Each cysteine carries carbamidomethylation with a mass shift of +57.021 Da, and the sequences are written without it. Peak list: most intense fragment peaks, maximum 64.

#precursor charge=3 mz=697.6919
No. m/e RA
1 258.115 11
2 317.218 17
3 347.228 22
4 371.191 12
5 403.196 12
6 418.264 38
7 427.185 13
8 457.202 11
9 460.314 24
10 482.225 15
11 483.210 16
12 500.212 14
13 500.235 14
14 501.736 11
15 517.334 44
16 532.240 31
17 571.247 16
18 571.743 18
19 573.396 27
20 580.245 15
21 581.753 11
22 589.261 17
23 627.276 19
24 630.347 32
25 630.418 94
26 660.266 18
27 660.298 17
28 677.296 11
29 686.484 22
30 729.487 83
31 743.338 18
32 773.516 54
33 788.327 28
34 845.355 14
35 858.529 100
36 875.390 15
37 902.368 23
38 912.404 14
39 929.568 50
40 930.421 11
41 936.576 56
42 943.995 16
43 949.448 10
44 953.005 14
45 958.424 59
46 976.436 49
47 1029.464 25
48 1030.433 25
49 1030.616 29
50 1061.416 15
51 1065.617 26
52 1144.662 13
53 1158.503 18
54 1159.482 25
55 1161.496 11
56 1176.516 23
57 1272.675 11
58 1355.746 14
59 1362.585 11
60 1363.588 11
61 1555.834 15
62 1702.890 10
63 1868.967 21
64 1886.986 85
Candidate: DAPSFAEQTNTAEVLVTGIK
Probability correct: 0.99
Theoretical neutral mass: 2090.0532 Da; Share of listed intensity explained: 46%; Backbone bonds with an ion: 11 of 19; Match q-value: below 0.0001; Protein's organism: Caulobacter vibrioides
Peak identities:
317.218 y3
403.196 internal APSF
418.264 y4
500.212 b5-H2O
517.334 y5
532.240 internal PSFAE
571.247 b6-H2O
589.261 b6
630.418 y6
660.298 internal PSFAEQ
729.487 y7
858.529 y8
929.568 y9
943.995 y18-H2O^2
953.005 y18^2
1030.616 y10
1144.662 y11
1355.746 y13-H2O
1362.585 b13
1363.588 b13+i
1555.834 y15-H2O
1702.890 y16-H2O
1886.986 y18-H2O

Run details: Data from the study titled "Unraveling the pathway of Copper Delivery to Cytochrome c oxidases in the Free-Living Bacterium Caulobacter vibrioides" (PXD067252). Derived from Caulobacter vibrioides NA1000. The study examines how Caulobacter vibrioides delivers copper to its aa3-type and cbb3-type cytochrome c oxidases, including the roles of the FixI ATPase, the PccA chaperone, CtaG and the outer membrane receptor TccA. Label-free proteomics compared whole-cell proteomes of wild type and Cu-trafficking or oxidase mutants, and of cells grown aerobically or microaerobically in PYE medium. enzyme=trypsin. Note that the instrument was timsTOF Pro.